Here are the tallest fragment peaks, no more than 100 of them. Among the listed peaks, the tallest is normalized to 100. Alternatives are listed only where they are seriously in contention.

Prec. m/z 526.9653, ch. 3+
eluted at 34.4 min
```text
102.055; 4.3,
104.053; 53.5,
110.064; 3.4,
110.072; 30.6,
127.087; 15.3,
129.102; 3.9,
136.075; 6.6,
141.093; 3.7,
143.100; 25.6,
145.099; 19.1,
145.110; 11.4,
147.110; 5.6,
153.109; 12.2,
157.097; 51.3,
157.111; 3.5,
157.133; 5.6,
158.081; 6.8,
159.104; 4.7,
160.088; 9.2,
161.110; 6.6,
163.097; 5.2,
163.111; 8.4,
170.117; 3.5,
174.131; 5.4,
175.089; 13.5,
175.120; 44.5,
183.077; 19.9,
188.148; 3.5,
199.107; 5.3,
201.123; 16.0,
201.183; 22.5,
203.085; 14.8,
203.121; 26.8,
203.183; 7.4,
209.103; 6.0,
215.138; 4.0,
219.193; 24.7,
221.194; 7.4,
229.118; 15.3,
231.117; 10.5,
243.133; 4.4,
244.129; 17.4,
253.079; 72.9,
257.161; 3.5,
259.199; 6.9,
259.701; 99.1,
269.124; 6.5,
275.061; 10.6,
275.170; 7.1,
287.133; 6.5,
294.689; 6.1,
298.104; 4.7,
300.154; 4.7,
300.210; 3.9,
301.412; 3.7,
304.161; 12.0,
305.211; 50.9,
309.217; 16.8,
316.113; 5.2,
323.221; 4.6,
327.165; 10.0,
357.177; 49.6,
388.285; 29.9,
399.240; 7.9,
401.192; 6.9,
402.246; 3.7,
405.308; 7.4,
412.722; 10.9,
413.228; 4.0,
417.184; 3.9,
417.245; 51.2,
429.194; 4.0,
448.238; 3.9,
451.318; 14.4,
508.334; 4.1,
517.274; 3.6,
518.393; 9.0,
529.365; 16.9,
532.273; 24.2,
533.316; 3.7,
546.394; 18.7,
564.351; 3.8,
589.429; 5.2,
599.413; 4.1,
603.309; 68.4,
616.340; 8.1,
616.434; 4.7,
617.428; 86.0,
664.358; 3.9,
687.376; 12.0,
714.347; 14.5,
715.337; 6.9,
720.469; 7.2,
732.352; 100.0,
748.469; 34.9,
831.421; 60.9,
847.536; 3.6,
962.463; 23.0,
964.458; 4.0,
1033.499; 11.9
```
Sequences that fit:
1. K(+304.21)LAMVEADLER (98%)
Elemental formula: C61[13C]7H119N18[15N]O21S | Theoretical neutral mass: 1577.8754 Da | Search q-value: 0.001 | Residues whose order the peaks leave open: K1-L2
Marked peaks: 175.120 [y1], 304.161 [y2], 417.245 [y3], 532.273 [y4], 603.309 [y5], 732.352 [y6], 831.421 [y7], 962.463 [y8], 1033.499 [y9], 546.394 [b2], 617.428 [b3], 309.217 [b3²⁺], 748.469 [b4], 847.536 [b5], 287.133 [y2-NH3], 714.347 [y6-H2O], 529.365 [b2-NH3], 599.413 [b3-H2O], 300.210 [b3-H2O²⁺], 405.308 [a1], 518.393 [a2], 589.429 [a3], 720.469 [a4], 175.089 [internal-AM-CO], 201.123 [internal-VE-CO], 203.085 [internal-AM], 203.121 [internal-MV-CO], 215.138 [internal-LE-CO], 229.118 [internal-VE], 231.117 [internal-MV], 243.133 [internal-LE], 298.104 [internal-EAD-H2O], 300.154 [internal-VEA], 316.113 [internal-EAD], 429.194 [internal-EADL], 102.055 [imm. E], 104.053 [imm. M], 305.211 [cleaved tag]

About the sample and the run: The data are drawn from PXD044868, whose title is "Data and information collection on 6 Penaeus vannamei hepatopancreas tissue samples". The sample was sourced from Penaeus vannamei. Sample conditions: material: hepatopancreas; treatment: white spot syndrome virus infection; time: 12 h post infection. enzyme=trypsin. Data were collected on Q Exactive HF.